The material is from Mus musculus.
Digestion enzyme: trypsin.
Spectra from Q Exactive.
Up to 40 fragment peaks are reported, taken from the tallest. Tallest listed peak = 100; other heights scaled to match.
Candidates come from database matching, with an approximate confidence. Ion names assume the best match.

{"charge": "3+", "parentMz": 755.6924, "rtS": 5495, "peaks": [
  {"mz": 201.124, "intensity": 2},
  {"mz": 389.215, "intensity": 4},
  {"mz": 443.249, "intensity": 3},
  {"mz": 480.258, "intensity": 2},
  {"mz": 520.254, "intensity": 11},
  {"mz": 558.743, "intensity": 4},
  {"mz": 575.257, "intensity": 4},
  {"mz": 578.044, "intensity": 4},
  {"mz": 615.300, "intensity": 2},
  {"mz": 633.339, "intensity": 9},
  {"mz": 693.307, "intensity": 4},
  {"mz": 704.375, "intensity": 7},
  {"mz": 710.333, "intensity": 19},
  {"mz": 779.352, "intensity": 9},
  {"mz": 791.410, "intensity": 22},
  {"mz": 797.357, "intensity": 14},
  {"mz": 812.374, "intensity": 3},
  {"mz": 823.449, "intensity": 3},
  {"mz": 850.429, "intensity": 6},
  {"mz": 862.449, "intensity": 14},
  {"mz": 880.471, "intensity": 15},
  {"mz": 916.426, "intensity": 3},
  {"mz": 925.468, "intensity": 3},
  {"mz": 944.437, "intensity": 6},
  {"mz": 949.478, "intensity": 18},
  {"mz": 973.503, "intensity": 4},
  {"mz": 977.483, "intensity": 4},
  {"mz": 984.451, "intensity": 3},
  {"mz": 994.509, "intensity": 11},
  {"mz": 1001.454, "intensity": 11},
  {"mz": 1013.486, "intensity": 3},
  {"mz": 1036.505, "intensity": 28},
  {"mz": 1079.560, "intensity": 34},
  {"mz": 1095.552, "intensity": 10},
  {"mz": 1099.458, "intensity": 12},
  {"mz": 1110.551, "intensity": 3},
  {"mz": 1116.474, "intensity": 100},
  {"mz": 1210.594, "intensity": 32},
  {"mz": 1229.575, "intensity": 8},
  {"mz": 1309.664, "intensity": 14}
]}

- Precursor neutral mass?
  The calculation (m/z − 1.00728) × 3 returns 2264.055 Da.

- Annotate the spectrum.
  - 1116.474: b9
- 1036.505: y11
- 791.410: y8
- 710.333: b5
- 949.478: y10
- 862.449: y9
- 797.357: b6
- 1099.458: b9-NH3
- 1001.454: b8
- 520.254: y5
- 633.339: y6
- 779.352: b6-H2O
- 1229.575: b10
- 704.375: y7
- 944.437: b7
- 558.743: b9^2
- 693.307: b5-NH3
- 389.215: y4
- 201.124: y2-NH3

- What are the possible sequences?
  * QRYFDSFGDLSSASAIMGNAK 98%

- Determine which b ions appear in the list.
  b5, b6, b7, b8, b9 and b10.